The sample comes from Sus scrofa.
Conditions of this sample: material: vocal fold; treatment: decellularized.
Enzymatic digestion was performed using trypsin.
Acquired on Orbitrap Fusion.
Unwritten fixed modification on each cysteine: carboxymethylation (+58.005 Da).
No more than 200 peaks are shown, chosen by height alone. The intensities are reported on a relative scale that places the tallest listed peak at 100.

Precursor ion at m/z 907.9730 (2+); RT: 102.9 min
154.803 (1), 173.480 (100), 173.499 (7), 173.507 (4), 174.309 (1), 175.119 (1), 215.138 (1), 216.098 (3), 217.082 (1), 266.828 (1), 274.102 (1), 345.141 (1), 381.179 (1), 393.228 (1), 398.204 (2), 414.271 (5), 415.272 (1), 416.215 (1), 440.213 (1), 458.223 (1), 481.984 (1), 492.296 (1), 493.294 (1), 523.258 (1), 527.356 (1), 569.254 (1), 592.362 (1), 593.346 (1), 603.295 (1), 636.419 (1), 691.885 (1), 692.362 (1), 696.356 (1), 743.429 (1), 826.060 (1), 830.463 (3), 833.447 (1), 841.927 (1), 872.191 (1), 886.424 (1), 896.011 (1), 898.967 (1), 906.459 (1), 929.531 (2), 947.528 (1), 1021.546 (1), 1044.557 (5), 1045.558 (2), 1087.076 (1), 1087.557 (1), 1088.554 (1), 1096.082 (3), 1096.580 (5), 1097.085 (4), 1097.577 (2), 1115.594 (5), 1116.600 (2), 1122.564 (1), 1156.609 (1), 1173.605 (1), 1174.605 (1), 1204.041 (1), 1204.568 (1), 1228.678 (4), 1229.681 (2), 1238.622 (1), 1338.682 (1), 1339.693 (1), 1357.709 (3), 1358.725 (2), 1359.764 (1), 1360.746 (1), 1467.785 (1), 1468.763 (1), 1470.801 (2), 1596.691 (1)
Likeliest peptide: SEGALELADVSSELPGLK
How sure: 99%
Calculated mass: 1813.9309 Da
Share of listed intensity explained: 21%
Bond coverage: 12 of 17
Precursor neutral mass: 1813.931 Da
Peak identities: 1115.594 -> y11, 414.271 -> y4, 1044.557 -> y10, 1228.678 -> y12, 830.463 -> y8, 1357.709 -> y13, 1116.600 -> y11 isotope, 1045.558 -> y10 isotope, 1470.801 -> y14, 1229.681 -> y12 isotope, 929.531 -> y9, 743.429 -> y7, 345.141 -> b4, 274.102 -> b3, 569.254 -> b6-H2O, 527.356 -> y5, 440.213 -> b5-H2O, 458.223 -> b5, 415.272 -> y4 isotope, 898.967 -> precursor-H2O^2+, 217.082 -> b2